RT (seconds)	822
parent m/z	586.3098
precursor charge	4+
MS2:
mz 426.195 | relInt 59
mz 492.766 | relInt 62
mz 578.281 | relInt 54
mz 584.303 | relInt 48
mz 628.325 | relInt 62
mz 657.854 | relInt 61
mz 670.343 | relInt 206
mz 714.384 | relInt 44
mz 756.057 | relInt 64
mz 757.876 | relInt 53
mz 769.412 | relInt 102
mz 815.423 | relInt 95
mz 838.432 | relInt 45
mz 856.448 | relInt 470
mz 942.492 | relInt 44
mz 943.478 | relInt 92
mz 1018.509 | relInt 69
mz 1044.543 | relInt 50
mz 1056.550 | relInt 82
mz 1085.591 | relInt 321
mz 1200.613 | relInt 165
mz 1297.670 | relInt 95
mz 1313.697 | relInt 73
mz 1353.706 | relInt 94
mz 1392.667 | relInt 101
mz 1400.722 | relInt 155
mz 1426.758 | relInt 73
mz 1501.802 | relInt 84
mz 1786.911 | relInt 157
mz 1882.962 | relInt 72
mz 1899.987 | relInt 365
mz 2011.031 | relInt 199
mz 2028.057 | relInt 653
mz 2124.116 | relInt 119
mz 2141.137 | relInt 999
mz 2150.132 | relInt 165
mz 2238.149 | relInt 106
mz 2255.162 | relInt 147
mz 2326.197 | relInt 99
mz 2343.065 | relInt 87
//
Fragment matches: 670.343 = y6 | 769.412 = y7 +V | 856.448 = y8 +S | 492.766 = y9++ +K | 1085.591 = y10 +T | 1200.613 = y11 +D | 1313.697 = y12 +L | 1400.722 = y13 +S | 1786.911 = y16 +RET | 1899.987 = y17 +I | 2028.057 = y18 +Q | 2141.137 = y19 +L | 714.384 = y19+++ | 2255.162 = y20 +N | 942.492 = b8 | 838.432 = y8-H2O | 1882.962 = y17-NH3 | 2011.031 = y18-NH3 | 2124.116 = y19-NH3 | 2238.149 = y20-NH3 | 426.195 = b4-NH3
Sequence: SNLQIRETSLDTKSVSEGHLK - 0.99
Formula: C98H168N30O36
Calculated mass: 2341.2238 Da
Precursor mass error: -5.8 ppm
Bonds covered: 13 of 20
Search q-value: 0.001
Protein: Glial fibrillary acidic protein (Gfap, P47819)
Neutral mass: 2341.210 Da

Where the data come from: The sample was sourced from Rattus norvegicus. Conditions of this sample: material: striatal slice releasate; extract: C18 microbead capture. Digestion: none; peptides measured without protease treatment. The measurements were made on timsTOF Pro 2.